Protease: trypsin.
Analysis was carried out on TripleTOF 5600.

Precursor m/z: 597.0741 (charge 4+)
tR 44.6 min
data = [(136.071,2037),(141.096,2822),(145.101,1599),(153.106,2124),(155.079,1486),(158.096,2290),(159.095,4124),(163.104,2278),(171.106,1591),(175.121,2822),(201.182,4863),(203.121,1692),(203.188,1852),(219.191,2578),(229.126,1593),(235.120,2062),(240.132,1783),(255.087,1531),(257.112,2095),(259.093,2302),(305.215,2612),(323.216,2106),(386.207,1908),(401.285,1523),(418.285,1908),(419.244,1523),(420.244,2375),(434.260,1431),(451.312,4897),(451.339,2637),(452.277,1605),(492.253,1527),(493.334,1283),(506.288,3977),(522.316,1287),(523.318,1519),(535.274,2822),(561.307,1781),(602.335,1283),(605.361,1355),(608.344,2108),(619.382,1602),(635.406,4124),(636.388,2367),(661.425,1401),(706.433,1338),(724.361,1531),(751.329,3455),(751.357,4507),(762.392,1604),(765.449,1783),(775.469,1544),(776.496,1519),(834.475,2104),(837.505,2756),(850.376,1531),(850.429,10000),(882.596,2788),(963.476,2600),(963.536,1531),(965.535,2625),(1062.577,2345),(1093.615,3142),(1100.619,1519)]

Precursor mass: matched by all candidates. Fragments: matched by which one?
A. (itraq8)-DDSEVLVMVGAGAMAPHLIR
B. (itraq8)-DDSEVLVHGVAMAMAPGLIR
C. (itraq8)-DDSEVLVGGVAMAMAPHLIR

(A)
Ion matches (b and y): 12 for A, 7 for B and 10 for C.

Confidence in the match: very strong
Interpreted peaks: b5 (850.429) | y5 (635.406) | b4 (751.329) | y11 (1093.615) | y1 (175.121) | b2 (535.274) | y9 (965.535) | whole tag (305.215) | b6 (963.476) | b1 (420.244) | b7 (1062.577) | y1-NH3 (158.096) | y3 (401.285) | y7(2+) (419.244) | y6 (706.433)